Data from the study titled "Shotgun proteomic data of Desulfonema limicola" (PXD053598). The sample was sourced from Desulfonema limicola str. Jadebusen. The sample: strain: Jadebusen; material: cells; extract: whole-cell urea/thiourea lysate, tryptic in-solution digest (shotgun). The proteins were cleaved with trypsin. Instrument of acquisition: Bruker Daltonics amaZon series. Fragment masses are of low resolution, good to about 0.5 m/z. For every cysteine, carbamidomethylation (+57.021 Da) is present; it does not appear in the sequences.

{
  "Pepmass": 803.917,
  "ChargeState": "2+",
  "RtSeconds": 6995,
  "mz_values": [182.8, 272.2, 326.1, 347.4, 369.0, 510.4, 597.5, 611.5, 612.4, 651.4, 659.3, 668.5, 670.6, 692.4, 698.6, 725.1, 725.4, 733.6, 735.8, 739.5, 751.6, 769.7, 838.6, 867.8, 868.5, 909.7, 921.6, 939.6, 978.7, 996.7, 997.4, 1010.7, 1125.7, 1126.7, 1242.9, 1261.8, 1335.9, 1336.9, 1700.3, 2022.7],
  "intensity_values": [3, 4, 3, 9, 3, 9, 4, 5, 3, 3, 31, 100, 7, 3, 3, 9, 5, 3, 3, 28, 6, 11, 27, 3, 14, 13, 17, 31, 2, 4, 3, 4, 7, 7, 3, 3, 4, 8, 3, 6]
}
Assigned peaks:
- b3, 272.2
- y3, 347.4
- y4, 510.4
- b6, 597.5
- y5, 611.5
- y6-NH3, 651.4
- y13-H2O 2+, 659.3
- y6, 668.5
- a7, 670.6
- b7, 698.6
- y14 2+, 725.1
- y7, 739.5
- b8-H2O, 751.6
- b8, 769.7
- y8, 838.6
- b9, 868.5
- y9, 909.7
- b10-H2O, 921.6
- b10, 939.6
- b11-H2O, 978.7
- b11, 996.7
- y10, 1010.7
- y11, 1125.7
- b13-H2O, 1242.9
- y13, 1335.9
Top hit: TGLPIDTAVAGTYTVK
Reliability: confident, 99%
PTMs: none
Formula: C72H119N17O24
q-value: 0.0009
Protein: Immunoglobulin-like fold-containing and DUF5011 (dnl_07800, A0A975B4D6)
Residues: 218-233
Order not shown by the fragments: T1-G2, P4-I5, T14-K16